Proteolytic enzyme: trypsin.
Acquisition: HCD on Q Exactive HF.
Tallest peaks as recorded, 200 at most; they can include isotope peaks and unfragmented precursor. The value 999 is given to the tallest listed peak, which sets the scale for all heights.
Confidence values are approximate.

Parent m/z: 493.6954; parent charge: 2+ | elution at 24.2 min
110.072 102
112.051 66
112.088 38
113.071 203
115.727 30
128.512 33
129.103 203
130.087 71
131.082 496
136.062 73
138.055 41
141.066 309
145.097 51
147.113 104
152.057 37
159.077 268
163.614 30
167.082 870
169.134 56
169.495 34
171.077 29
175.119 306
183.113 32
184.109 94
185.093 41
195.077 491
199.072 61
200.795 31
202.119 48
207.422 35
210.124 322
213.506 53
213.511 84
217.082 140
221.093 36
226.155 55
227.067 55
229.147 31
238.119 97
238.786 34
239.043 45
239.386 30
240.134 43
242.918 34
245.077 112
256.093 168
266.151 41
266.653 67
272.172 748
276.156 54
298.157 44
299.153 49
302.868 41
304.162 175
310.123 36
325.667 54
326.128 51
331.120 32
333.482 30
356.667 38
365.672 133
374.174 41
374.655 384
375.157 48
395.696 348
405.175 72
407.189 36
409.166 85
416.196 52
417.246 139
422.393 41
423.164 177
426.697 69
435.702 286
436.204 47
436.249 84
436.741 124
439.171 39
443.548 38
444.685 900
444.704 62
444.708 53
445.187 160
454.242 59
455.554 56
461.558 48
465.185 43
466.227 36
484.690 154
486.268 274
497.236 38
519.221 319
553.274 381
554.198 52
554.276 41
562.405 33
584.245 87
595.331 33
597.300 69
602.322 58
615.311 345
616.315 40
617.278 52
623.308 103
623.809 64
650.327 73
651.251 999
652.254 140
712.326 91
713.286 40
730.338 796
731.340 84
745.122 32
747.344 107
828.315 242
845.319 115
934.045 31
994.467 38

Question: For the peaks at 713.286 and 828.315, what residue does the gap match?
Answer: The peaks are 115.029 apart, matching aspartate (D) with residue mass 115.027.

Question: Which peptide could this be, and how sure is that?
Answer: ASDS[+79.9663]ELER - strong, 95%; or ASDES[+79.9663]LER - very weak, 5%
The peaks leave doubt about the order of one residue pair.

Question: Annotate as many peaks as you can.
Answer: 175.12 y1 | 304.16 y2 | 417.25 y3 | 713.29 y5 | 828.32 y6 | 159.08 b2 | 615.31 y5-H3PO4 | 730.34 y6-H3PO4 | 365.67 y6-H3PO4²⁺ | 141.07 b2-H2O | 256.09 b3-H2O | 131.08 a2 | 444.71 p-H3PO4²⁺ | 484.69 p-H2O²⁺ | 112.09 immonium R-NH3 | 616.32 y5-H3PO4 isotope | 731.34 y6-H3PO4 isotope

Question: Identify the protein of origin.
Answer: Plectin (PLEC, Q15149), residues 2038 to 2045.

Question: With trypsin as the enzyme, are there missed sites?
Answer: None.

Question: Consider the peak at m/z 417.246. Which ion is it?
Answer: mz=417.246; ion=y3; description=the last 3 residues (LER), charge 1+